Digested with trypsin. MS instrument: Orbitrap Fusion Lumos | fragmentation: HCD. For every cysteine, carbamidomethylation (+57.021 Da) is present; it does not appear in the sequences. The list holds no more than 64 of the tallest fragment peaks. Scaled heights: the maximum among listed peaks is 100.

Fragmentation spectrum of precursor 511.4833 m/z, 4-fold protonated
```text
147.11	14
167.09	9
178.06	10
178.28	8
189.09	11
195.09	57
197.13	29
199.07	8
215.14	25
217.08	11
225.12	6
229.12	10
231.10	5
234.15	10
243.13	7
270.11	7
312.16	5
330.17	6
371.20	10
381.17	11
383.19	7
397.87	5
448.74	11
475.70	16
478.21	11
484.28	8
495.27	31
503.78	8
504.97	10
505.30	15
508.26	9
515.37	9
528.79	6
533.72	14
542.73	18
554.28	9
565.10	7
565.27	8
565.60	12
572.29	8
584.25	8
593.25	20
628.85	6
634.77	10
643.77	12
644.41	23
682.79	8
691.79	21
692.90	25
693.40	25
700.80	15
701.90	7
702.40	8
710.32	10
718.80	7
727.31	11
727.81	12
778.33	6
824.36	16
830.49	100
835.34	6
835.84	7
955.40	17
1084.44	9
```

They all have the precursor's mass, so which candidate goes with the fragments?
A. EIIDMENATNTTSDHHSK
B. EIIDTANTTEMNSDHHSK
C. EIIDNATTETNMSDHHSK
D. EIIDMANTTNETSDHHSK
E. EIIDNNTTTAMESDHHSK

B = EIIDTANTTEMNSDHHSK. The number of matched b and y ions is 6 for A, 15 for B, 10 for C, 6 for D and 6 for E.

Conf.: confident
Interpreted peaks: 147.11 y1, 215.14 a2, 225.12 b2-H2O, 234.15 y2, 243.13 b2, 312.16 IDT-H2O internal, 330.17 IDT internal, 371.20 y3, 478.21 y8^2, 508.26 y4, 533.72 y9-H2O^2, 542.73 y9^2, 554.28 b5-H2O, 572.29 b5, 584.25 y10-H2O^2, 593.25 y10^2, 634.77 y11-H2O^2, 643.77 y11^2, 691.79 y12-H2O^2, 700.80 y12^2, 710.32 y6, 727.31 y13-H2O^2, 727.81 y13-NH3^2, 778.33 y14-NH3^2, 824.36 y7, 835.34 y15-H2O^2, 835.84 y15-NH3^2, 955.40 y8, 1084.44 y9